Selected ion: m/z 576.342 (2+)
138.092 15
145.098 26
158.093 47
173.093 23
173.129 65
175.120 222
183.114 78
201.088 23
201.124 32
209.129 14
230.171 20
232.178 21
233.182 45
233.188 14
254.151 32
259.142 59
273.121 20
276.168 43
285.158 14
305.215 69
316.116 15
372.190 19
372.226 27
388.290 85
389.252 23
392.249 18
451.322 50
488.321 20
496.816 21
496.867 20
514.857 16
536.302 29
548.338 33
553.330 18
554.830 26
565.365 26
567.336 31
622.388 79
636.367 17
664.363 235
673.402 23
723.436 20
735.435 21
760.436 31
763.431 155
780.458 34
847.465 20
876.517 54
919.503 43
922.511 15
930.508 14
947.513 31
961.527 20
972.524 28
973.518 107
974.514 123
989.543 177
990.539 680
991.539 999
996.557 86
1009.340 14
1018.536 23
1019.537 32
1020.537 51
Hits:
1. (tmtpro)-SSGQVLTR	0.99
Mods: a TMTpro tag on the N-terminus
Chemical formula: C42[13C]7H87N13[15N]2O16
Calculated mass: 1150.6631 Da
Share of listed intensity explained: 26%
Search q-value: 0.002
Protein match: SURP and G-patch domain-containing protein 2 (Sugp2, Q8CH09)
Position in protein: 196-203
Observed mass: 1150.669 Da
Ion assignments:
664.363: b4
175.120: y1
763.431: b5
305.215: tag ion
259.142: y2-NH3
876.517: b6
158.093: y1-NH3
276.168: y2
567.336: precursor-H2O++
760.436: y7
536.302: b3
372.226: y3-NH3
389.252: y3
673.402: y6
735.435: a5
273.121: internal SGQ
488.321: y4
372.190: internal SGQV
392.249: b1
636.367: a4
285.158: internal GQV

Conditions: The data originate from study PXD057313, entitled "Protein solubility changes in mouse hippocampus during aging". The specimen is from Mus musculus. The sample: run type: fraction series; material: hippocampus; fraction: 34. The digesting enzyme was trypsin. The peptide ions were fragmented by HCD; the mass spectrometer was Orbitrap Exploris 480.